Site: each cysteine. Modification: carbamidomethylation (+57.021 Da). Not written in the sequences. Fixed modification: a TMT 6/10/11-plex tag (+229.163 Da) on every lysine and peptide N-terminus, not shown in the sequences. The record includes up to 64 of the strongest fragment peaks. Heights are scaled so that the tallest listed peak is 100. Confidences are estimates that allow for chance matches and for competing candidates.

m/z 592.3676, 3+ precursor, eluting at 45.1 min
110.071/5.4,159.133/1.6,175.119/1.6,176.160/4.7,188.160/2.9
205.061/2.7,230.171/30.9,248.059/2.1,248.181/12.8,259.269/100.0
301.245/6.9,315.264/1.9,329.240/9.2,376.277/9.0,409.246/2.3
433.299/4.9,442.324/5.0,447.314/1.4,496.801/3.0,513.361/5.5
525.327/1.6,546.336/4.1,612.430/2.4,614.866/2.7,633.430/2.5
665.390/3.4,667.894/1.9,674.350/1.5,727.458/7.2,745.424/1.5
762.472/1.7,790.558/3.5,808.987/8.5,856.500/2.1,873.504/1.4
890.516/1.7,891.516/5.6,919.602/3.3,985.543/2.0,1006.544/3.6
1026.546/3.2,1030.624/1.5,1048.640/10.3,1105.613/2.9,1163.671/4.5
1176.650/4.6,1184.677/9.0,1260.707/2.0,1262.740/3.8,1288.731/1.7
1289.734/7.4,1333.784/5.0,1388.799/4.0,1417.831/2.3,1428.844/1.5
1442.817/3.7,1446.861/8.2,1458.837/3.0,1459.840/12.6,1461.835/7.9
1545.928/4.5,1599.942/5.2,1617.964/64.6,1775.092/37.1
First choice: VLAVDEEKGK (almost certain)
Mods: only the fixed ones
Chemical formula: C71[13C]12H142N15[15N]3O23
From protein: General stress protein 13 (yugI, P80870)
Species: Bacillus subtilis
Measured neutral mass: 1774.081 Da
Peak labels: 1775.09 (prec), 230.17 (intact tag), 1048.64 (y5), 329.24 (b1), 376.28 (y1), 1446.86 (y9), 727.46 (b5), 301.25 (a1), 513.36 (b3), 442.32 (b2), 1333.78 (y8), 433.30 (y2), 1163.67 (y6), 1262.74 (y7), 790.56 (y3), 919.60 (y4), 612.43 (b4), 856.50 (b6), 985.54 (b7), 1428.84 (y9-H2O), 1030.62 (y5-H2O)

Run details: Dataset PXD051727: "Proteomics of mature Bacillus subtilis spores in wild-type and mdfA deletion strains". Source organism: Bacillus subtilis PY79. The study asks how metabolic differentiation during sporulation, which depends on the mdfA (yjbA) gene, affects the proteome of mature Bacillus subtilis spores. Wild-type and mdfA deletion spores were labelled with two TMT10plex tags (129C and 130N), combined, and split into eight high-pH reversed-phase fractions. Conditions of this sample: strain: PY79; material: mature spores; extract: high pH reversed-phase peptide fraction; fraction: 5. The sample was digested using trypsin. MS used: Orbitrap Fusion.